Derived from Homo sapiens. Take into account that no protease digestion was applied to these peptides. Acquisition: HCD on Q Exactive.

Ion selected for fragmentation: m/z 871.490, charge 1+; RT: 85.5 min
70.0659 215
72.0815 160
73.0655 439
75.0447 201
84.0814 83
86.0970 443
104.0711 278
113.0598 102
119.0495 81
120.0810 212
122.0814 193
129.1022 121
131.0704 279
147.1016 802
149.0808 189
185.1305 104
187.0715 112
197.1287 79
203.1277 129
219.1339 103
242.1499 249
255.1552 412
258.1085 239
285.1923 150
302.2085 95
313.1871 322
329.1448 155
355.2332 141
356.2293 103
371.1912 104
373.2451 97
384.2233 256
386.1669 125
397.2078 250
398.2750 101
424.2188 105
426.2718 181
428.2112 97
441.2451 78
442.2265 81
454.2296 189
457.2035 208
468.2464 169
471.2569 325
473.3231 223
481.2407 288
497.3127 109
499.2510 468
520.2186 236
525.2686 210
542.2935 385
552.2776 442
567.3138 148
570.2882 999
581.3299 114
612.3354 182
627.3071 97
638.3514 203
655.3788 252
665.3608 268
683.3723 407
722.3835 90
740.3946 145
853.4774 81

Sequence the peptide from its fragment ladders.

For the precursor at m/z 871.490 in charge state 1+, the neutral mass is 870.483 Da.

Start at 1.007 (a proton) and follow the b series from the N-terminus:
b 187.0715: +186.0642 = possibly W, or A + D, or E + G (order not shown)
b 258.1085: +71.0370 = A
b 329.1448: +71.0363 = A
b 386.1669: +57.0221 = G
b 499.2510: +113.0841 = L/I
b 570.2882: +71.0372 = A
b 683.3723: +113.0841 = L/I
b 740.3946: +57.0223 = G
What remains between the final b ion and the whole peptide (MH+, less water)? 113.08 = L/I

These singly charged ions give only part of the sequence: {186.0642}AAGLALGL. Read L as L or I.

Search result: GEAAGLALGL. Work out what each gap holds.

186.0642 = GE (calculated 186.064)
Its calculated mass is 870.481 Da, and the precursor gives 870.483.

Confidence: 98%
Ions assigned:
y3 302.2085
y4 373.2451
b2 187.0715
b3 258.1085
b4 329.1448
b5 386.1669
b6 499.2510
b7 570.2882
b8 683.3723
b9 740.3946
y4-H2O 355.2332
b6-H2O 481.2407
b7-H2O 552.2776
b8-H2O 665.3608
b9-H2O 722.3835
a6 471.2569
a7 542.2935
a8 655.3788
precursor-H2O 853.4774
AGL internal 242.1499
AAGL internal 313.1871
imm. L/I 86.0970